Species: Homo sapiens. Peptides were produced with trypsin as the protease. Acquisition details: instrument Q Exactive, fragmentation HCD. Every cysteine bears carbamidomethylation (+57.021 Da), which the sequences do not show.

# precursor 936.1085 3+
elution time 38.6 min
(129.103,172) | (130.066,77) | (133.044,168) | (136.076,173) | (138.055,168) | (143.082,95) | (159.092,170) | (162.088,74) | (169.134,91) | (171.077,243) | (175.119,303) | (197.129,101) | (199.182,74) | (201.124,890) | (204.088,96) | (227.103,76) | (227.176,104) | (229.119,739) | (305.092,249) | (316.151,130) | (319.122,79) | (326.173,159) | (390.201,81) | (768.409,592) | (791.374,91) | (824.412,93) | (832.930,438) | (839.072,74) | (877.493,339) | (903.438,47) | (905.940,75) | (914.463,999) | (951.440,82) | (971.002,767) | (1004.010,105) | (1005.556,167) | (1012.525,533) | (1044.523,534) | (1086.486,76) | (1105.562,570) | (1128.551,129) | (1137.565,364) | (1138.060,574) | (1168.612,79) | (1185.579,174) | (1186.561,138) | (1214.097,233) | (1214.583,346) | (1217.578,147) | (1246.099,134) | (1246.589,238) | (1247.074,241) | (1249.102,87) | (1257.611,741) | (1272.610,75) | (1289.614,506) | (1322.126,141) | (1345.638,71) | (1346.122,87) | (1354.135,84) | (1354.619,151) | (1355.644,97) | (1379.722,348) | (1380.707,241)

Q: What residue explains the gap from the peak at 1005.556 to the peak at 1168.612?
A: The interval measures 163.056 and matches tyrosine (Y), residue mass 163.063.

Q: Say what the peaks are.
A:
175.12: y1
877.49: y7
1005.56: y8
1168.61: y9
1379.72: y11
768.41: y12^2
832.93: y13^2
914.46: y14^2
971.00: y15^2
1044.52: y16^2
1137.57: y17^2
1217.58: y18^2
1246.10: y19^2
1289.61: y20^2
1354.14: y21^2
229.12: b2
316.15: b3
824.41: y13-NH3^2
905.94: y14-NH3^2
1012.53: y16-CH4SO^2
1105.56: y17-CH4SO^2
1128.55: y17-H2O^2
1185.58: y18-CH4SO^2
1214.10: y19-CH4SO^2
1257.61: y20-CH4SO^2
1322.13: y21-CH4SO^2
201.12: a2
199.18: int. LL-CO
227.18: int. LL
305.09: int. SGC
133.04: immonium C(cam)
136.08: immonium Y
159.09: immonium W
1138.06: y17^2 iso1

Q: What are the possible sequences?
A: VESGCWM[Oxidation]LYERPNYQGQQYLLR (very strong, 99%)